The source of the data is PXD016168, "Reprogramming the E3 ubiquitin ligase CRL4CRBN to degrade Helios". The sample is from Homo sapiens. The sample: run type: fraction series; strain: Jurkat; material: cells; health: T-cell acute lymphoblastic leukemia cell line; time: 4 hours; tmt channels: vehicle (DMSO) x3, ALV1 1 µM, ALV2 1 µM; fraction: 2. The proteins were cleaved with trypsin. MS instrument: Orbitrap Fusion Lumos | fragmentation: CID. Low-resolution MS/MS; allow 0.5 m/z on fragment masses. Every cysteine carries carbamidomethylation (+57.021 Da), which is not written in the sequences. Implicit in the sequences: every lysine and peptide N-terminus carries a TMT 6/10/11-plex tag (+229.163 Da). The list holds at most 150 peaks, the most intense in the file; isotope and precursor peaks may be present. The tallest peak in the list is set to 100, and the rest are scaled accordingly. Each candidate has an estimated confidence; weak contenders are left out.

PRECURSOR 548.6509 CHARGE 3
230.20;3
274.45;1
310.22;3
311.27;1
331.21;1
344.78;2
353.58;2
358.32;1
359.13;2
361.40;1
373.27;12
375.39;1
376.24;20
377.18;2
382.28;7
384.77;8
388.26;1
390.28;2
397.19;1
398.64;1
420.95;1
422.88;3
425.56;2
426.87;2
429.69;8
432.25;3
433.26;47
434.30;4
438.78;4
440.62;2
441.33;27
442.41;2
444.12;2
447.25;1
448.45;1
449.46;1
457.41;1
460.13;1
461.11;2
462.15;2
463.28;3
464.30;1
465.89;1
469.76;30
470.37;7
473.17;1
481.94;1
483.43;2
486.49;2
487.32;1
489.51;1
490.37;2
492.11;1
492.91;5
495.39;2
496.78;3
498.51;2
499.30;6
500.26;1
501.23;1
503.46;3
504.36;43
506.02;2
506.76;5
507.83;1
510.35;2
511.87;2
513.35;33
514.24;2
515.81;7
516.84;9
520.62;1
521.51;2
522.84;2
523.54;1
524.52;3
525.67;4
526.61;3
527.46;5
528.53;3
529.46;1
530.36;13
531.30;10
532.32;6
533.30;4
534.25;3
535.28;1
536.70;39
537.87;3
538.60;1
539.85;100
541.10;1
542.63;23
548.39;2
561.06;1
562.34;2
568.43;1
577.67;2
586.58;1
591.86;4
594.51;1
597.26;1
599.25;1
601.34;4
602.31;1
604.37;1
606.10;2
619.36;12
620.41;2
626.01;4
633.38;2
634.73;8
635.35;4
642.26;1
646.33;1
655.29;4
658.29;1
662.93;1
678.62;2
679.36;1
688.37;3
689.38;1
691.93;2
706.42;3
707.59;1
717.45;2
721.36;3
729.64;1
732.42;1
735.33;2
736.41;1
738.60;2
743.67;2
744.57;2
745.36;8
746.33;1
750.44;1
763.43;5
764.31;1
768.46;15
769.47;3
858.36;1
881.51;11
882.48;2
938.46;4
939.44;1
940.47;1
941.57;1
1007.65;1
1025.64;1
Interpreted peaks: 539.85 b9-H2O 2+; 433.26 y2; 504.36 b8-H2O 2+; 513.35 b8 2+; 469.76 b7 2+; 441.33 b6 2+; 542.63 prec-H2O 3+; 376.24 y1; 768.46 b5; 530.36 y3-H2O; 619.36 y4; 373.27 y6-H2O 2+; 881.51 b6; 634.73 b11 2+ or y11-H2O 2+; 745.36 y6-H2O; 382.28 y6 2+; 763.43 y6; 938.46 b7; 655.29 b4; 438.78 y7 2+; 434.30 y2 isotope; 601.34 y4-H2O; 769.47 b5 isotope; 706.42 y5; 688.37 y5-H2O; 882.48 b6 isotope; 377.18 y1 isotope; 620.41 y4 isotope; 707.59 y5 isotope; 939.44 b7 isotope; 764.31 y6 isotope; 746.33 y6-H2O isotope; 602.31 y4-H2O isotope; 689.38 y5-H2O isotope
Top candidate: QAPEILGSAN(+0.98)GK (prob. 0.98)
Formula: C66[13C]8H124N16[15N]2O23 | Precursor mass error: +0.8 ppm | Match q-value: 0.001 | Source protein: Histone-lysine N-methyltransferase NSD2 (NSD2, O96028) | Organism: Homo sapiens | Precursor neutral mass: 1642.931 Da | Residues the ladder does not order: Q1-E4, A9-N10